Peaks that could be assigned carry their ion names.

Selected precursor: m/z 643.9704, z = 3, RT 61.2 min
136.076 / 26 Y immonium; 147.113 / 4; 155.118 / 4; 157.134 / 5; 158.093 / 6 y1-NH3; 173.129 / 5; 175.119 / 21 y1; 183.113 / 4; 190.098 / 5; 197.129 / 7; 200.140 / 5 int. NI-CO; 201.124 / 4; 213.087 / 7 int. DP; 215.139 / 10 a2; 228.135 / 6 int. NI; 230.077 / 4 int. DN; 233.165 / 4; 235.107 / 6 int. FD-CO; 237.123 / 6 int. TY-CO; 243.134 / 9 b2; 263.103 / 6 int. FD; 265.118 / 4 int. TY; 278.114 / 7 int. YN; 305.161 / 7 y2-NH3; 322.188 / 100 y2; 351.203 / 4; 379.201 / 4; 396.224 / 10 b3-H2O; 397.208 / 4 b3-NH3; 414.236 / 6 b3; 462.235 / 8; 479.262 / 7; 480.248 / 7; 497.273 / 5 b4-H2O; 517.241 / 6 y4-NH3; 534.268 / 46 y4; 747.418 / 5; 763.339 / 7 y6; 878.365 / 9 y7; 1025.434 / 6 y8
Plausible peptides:
- ELK(carb)TYNIFDNDPDFR	fairly confident, 85%
Elemental formula: C86H124N22O29
Calculated mass: 1928.8905 Da
Matched intensity: 81%
Cleavages seen: 8 of 14
Neutral mass: 1928.889 Da
Order not fixed by the main ion series: E1-L2, T4-I7, N10-D11, P12-D13

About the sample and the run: The digestion used trypsin. Fragmentation by HCD.